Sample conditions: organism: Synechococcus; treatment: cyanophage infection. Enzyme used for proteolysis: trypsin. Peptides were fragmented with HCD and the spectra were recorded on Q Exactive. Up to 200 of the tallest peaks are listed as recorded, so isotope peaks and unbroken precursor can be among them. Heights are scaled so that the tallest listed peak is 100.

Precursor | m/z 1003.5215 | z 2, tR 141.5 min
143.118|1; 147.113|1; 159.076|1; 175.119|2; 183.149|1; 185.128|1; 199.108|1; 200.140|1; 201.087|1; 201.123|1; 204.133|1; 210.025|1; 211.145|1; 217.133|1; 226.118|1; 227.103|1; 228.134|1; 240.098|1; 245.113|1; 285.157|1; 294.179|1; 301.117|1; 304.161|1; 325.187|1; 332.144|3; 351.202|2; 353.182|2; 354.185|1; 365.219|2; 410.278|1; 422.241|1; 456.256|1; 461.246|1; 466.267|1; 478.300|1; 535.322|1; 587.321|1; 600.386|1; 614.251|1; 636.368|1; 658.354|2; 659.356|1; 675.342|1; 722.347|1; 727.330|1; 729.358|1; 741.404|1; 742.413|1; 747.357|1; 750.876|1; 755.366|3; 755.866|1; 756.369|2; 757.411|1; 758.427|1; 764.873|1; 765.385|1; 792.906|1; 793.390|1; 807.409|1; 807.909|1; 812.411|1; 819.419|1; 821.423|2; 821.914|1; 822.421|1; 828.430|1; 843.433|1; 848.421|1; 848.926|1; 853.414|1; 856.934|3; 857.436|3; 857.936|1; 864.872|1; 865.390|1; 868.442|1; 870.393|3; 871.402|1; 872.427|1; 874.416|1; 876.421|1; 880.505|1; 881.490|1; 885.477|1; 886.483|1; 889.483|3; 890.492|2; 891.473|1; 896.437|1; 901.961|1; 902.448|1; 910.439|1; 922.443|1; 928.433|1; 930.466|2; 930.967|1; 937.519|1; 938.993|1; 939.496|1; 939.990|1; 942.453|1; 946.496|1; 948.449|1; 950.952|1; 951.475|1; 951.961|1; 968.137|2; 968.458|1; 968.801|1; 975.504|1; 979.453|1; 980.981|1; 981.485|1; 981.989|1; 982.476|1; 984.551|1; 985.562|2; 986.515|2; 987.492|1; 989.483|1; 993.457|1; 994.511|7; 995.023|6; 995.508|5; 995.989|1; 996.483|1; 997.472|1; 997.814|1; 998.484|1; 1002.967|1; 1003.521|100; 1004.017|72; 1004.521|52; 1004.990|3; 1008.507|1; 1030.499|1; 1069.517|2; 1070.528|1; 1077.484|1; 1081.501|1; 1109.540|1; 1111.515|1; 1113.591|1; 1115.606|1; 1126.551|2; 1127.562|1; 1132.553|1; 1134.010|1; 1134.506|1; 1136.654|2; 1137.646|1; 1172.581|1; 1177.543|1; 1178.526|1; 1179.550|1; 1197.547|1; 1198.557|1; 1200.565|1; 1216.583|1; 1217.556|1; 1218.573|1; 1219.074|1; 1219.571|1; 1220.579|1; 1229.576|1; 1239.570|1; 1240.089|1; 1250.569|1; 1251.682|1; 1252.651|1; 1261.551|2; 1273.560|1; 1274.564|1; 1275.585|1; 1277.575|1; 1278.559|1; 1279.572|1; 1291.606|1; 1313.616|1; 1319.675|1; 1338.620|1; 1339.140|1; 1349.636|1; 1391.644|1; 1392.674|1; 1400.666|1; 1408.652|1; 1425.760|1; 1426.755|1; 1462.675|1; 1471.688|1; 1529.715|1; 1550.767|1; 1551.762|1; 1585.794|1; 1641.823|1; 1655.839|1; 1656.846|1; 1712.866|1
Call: EAVRPSDDK[Carbamidomethyl]APFSALAFK
Probability: 0.55
Could also be: another sequence or form [0.45]
Peak assignments: 147.113 y1, 294.179 y2, 365.219 y3, 478.300 y4, 636.368 y6, 880.505 y8, 1136.654 y10, 1251.682 y11, 1550.767 y14, 938.993 y17^2, 201.087 b2, 456.256 b4, 755.366 b7, 870.393 b8, 1126.551 b10, 729.358 b13^2, 764.873 b14^2, 1641.823 b15, 821.423 b15^2, 1712.866 b16, 856.934 b16^2, 930.466 b17^2, 675.342 y12-17^2, 1109.540 b10-17, 812.411 b15-18^2, 848.421 b16-17^2, 994.511 p-18^2, 1003.521 p^2, 587.321 internal-PFSALA, 756.369 b7 13C, 848.926 b16-17^2 13C, 857.436 b16^2 13C, 857.936 b16^2 13C2, 871.402 b8 13C, 930.967 b17^2 13C, 1004.017 p^2 13C, 1004.521 p^2 13C2, 1127.562 b10 13C, 1551.762 y14 13C